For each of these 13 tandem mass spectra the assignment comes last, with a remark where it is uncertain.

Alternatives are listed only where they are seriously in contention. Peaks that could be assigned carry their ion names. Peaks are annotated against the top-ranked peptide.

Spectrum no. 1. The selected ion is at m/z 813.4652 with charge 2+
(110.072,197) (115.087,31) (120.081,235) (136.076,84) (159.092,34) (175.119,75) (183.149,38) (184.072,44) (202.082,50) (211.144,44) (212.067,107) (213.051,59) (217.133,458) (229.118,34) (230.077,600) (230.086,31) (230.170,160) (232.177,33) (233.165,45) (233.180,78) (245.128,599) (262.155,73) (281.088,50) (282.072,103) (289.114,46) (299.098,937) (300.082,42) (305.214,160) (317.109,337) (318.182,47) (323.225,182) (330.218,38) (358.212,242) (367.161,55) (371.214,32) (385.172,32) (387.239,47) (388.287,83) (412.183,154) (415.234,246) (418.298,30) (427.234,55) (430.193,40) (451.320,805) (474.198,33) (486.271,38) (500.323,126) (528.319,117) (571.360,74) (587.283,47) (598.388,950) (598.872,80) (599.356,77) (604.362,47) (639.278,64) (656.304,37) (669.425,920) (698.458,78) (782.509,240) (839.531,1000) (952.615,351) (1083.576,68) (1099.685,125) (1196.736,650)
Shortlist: no peptide assigned
Neutral mass: 1624.916 Da

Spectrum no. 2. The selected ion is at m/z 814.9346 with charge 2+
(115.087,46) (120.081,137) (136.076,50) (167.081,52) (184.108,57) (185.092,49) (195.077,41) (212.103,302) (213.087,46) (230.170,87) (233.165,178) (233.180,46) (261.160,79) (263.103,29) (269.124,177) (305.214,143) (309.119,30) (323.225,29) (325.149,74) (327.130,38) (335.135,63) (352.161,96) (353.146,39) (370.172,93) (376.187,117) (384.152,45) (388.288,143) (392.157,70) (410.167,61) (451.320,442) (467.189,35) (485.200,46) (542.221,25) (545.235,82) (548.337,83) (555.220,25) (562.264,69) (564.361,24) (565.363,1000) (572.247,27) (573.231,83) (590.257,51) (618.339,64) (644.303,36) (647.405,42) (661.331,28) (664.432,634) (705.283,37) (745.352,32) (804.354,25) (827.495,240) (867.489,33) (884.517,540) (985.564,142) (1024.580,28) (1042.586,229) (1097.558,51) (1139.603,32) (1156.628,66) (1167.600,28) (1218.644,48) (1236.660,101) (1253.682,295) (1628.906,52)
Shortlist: no reliable match
Neutral mass: 1627.855 Da

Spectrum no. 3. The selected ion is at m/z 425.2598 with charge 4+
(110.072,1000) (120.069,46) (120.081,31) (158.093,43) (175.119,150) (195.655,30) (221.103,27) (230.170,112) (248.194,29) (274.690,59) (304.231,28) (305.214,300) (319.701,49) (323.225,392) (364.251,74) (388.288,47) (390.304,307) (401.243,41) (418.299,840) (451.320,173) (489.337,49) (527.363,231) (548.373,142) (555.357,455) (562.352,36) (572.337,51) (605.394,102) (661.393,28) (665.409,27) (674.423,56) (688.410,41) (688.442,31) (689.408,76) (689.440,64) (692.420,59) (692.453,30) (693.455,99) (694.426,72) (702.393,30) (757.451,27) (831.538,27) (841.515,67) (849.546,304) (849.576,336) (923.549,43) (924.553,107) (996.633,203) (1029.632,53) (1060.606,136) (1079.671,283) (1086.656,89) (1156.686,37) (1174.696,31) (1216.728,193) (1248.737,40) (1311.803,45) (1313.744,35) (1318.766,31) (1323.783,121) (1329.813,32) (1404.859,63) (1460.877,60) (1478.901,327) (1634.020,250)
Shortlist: no reliable match
Neutral mass: 1697.010 Da

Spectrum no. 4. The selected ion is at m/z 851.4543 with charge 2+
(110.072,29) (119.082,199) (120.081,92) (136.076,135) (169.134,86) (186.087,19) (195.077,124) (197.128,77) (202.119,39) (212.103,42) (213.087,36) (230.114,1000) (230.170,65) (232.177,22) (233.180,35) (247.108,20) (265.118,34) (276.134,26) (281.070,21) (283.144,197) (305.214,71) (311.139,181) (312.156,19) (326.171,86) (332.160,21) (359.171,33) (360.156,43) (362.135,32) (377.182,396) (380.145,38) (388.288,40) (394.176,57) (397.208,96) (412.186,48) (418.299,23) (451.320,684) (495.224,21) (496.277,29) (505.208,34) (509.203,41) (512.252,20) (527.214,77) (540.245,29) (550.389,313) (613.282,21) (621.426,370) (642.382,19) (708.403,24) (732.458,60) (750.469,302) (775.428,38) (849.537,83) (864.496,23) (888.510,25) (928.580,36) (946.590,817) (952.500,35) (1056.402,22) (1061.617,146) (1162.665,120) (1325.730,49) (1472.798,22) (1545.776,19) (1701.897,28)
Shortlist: none found
Neutral mass: 1700.894 Da

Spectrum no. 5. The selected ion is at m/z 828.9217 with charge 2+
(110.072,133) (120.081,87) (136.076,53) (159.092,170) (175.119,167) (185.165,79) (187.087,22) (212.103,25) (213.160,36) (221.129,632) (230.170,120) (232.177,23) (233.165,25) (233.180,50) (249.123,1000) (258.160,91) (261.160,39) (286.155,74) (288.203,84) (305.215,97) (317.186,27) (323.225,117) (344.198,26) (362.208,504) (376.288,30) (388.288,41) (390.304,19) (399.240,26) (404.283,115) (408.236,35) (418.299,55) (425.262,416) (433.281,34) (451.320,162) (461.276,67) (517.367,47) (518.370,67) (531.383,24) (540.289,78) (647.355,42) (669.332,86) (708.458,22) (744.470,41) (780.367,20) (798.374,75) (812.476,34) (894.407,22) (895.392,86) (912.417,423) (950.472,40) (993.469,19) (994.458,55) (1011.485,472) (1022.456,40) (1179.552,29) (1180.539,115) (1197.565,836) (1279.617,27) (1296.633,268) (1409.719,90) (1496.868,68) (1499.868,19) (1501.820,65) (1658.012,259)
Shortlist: not identified
Neutral mass: 1655.829 Da

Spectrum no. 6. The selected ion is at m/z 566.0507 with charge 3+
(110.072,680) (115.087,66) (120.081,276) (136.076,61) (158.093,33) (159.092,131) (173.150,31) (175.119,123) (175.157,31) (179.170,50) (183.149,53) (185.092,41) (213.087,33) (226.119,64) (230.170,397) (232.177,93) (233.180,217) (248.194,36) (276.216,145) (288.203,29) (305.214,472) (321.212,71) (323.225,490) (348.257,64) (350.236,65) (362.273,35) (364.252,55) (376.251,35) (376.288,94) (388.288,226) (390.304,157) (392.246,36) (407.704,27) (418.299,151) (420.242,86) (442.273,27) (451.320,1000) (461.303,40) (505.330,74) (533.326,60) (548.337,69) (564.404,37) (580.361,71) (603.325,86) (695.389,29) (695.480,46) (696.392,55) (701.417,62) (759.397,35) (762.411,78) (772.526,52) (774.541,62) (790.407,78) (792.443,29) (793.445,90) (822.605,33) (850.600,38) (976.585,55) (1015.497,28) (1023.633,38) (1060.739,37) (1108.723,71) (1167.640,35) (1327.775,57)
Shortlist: unidentified
Neutral mass: 1695.130 Da

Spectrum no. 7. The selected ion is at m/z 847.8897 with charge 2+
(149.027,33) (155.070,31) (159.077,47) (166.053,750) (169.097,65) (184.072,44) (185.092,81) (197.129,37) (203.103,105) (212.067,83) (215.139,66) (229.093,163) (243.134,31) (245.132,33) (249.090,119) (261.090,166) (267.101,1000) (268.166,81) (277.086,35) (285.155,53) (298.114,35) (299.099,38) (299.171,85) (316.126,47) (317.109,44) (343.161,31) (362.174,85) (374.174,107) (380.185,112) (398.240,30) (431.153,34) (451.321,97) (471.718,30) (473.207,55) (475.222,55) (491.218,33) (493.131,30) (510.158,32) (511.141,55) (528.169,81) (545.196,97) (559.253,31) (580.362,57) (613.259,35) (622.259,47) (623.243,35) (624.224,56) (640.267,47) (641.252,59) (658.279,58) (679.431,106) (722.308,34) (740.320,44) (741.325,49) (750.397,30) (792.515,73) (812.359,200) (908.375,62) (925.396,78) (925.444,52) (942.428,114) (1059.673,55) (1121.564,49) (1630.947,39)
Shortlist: no peptide assigned
Neutral mass: 1693.765 Da

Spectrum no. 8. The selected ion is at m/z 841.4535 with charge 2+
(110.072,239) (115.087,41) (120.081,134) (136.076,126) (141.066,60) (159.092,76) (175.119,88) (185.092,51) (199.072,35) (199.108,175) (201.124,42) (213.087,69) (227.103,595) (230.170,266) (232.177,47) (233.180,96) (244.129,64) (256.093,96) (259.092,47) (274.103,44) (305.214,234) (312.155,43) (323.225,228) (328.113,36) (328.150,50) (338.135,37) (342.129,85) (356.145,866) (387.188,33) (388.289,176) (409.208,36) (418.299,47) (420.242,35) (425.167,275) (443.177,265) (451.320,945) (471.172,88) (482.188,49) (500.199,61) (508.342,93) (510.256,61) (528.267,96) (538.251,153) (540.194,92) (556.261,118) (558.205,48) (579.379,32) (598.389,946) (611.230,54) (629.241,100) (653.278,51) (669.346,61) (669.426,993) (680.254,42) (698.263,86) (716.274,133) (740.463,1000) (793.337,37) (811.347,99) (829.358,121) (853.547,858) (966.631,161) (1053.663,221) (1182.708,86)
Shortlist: no peptide assigned
Neutral mass: 1680.892 Da

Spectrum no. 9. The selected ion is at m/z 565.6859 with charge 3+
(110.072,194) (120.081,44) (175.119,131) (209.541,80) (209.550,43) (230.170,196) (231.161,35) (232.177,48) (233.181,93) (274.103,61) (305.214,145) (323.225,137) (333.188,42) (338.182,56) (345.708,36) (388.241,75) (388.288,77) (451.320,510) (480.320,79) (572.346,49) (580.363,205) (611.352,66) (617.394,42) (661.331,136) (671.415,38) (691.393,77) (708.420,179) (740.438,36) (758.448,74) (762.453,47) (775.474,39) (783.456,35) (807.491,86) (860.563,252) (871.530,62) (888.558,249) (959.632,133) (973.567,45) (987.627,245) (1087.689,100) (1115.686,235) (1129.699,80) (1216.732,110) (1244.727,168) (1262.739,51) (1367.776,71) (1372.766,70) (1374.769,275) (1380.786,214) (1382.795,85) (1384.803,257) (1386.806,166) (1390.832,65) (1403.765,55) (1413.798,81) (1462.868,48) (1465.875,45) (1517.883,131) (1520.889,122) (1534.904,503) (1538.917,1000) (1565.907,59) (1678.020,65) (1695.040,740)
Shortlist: not identified
Neutral mass: 1694.036 Da

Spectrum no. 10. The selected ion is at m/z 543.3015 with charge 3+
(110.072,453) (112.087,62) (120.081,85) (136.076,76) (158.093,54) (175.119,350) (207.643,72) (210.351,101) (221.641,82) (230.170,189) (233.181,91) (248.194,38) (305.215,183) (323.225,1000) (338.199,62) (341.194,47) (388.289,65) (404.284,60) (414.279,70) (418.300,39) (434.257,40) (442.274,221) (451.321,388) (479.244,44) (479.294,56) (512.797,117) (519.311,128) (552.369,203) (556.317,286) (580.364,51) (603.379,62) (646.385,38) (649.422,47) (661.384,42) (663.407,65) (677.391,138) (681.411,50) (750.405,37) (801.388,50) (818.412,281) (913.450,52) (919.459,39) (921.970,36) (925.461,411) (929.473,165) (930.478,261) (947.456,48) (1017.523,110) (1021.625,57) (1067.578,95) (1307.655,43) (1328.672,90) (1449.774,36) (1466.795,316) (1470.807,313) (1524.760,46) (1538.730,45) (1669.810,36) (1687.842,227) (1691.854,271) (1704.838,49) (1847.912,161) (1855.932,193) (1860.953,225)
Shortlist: unknown
Neutral mass: 1626.883 Da

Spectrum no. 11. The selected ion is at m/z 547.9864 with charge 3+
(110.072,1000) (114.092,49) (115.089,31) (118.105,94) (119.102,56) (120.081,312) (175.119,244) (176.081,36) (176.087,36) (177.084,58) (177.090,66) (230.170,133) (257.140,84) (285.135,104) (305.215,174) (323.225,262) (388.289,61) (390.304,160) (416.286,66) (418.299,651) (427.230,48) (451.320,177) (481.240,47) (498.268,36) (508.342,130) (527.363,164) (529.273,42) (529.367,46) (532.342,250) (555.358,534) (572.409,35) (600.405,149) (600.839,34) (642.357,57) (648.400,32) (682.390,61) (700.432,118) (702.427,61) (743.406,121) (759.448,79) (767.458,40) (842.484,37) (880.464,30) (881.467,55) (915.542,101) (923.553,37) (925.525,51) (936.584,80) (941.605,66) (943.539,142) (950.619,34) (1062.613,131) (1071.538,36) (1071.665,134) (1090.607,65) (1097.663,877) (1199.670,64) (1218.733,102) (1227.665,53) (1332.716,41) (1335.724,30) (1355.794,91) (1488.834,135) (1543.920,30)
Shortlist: unassigned
Neutral mass: 1640.937 Da

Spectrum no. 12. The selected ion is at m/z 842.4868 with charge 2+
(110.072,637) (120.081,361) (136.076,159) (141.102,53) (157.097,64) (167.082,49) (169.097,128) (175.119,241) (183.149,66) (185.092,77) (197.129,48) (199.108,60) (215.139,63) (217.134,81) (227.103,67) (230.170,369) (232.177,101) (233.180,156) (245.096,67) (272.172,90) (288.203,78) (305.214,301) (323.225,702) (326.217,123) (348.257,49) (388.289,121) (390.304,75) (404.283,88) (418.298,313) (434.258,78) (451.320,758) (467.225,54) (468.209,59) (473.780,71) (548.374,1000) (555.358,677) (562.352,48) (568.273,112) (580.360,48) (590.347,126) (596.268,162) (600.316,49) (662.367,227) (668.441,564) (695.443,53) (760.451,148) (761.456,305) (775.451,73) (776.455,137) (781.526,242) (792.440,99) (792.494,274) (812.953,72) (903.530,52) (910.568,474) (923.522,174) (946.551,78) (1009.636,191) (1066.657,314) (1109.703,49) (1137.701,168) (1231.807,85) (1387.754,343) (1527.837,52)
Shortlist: no confident match
Neutral mass: 1682.959 Da

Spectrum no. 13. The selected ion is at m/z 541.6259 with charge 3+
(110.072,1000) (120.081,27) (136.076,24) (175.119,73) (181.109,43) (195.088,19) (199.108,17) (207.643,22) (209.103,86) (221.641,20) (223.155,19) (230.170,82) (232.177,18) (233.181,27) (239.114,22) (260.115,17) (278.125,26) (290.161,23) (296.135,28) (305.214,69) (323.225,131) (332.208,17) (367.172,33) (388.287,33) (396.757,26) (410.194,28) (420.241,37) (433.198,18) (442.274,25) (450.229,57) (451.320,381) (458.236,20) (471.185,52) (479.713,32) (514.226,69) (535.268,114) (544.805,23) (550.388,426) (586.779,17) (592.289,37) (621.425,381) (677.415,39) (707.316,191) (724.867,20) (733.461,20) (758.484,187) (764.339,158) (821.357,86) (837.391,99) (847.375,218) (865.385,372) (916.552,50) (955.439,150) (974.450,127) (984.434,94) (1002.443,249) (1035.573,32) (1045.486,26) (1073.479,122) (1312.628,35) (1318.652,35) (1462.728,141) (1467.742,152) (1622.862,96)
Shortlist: unidentified
Neutral mass: 1621.856 Da

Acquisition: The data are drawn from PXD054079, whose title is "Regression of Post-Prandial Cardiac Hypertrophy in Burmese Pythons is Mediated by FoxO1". The specimen is from Python bivittatus. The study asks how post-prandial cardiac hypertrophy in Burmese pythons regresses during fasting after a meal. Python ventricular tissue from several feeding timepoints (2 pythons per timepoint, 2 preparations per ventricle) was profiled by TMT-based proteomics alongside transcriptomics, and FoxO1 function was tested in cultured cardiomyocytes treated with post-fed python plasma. Proteins were digested with trypsin. Spectrometer: Q Exactive HF-X. The peak lists were processed by MaxQuant, which moves fragments of known charge to their 1+ m/z.